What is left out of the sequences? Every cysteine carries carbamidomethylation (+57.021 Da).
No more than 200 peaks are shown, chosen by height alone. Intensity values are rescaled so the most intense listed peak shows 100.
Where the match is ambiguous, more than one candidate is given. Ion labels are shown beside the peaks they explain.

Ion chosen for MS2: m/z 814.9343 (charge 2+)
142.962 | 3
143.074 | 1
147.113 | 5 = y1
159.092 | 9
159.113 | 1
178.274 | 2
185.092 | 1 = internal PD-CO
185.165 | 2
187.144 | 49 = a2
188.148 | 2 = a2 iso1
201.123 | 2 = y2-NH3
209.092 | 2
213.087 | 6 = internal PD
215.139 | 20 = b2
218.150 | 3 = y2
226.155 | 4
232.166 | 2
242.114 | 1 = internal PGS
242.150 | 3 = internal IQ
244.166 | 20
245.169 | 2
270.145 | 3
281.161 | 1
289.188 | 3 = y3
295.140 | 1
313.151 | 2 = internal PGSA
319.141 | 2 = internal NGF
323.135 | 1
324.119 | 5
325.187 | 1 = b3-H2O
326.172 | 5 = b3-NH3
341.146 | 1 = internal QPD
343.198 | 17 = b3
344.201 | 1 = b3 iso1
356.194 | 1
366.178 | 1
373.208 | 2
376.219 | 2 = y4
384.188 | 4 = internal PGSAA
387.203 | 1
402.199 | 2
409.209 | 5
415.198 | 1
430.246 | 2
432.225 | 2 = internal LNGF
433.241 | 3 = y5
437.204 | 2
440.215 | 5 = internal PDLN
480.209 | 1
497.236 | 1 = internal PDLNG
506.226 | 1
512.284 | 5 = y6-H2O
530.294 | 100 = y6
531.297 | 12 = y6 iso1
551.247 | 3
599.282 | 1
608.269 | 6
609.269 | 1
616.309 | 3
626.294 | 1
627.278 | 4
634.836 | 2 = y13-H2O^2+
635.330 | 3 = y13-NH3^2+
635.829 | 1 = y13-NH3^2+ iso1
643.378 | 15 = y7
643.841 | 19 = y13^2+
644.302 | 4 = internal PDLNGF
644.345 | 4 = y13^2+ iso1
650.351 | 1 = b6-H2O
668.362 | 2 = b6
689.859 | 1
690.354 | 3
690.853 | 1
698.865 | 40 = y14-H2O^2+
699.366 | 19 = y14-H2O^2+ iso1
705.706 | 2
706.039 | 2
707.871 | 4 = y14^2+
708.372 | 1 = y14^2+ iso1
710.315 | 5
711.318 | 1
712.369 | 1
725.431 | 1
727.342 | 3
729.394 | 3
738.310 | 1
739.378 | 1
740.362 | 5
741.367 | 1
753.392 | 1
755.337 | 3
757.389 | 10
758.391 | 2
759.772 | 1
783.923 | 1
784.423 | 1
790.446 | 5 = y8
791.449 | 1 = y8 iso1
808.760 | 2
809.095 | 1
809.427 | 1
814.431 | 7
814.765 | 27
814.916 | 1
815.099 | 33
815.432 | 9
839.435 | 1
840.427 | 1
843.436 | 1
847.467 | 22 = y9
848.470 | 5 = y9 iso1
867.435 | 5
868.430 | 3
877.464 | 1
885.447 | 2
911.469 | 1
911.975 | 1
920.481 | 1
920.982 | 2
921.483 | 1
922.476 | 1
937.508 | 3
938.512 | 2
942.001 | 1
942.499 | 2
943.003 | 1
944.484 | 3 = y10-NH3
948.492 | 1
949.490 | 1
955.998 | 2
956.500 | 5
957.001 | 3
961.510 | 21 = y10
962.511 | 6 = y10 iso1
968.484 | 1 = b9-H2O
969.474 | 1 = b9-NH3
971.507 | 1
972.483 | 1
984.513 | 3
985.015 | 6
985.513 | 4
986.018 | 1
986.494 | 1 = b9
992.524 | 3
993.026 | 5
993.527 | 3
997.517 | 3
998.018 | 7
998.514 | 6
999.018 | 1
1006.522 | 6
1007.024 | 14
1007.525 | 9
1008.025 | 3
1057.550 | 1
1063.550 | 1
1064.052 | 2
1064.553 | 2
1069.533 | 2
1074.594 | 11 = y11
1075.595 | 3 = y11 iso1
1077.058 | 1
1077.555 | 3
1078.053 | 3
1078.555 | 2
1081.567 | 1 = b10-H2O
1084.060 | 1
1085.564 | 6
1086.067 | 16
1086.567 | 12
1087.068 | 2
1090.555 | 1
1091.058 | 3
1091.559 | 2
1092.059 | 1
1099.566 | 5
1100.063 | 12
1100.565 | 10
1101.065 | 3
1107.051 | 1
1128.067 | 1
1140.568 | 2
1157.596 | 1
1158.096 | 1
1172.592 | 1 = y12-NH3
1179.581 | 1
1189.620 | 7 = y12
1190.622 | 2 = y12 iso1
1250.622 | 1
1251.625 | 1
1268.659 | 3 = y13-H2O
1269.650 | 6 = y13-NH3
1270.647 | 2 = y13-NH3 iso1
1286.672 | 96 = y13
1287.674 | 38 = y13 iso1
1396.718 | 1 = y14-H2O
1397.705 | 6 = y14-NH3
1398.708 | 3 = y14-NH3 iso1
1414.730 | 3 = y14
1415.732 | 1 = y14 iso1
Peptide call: TIQPDLNGFIPGSAAK
Assignment confidence: 99%
Modifications: none | Molecular formula: C73H117N19O23 | Mass error: -1.8 ppm | Intensity explained: 58% | Bonds covered: 14 of 15 | Observed mass: 1627.854 Da

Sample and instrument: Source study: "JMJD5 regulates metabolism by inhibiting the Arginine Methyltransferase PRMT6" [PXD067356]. Species in the dataset: Homo sapiens and Mus musculus. Digestion: trypsin. Instrument: Orbitrap Fusion Lumos; fragmentation: HCD.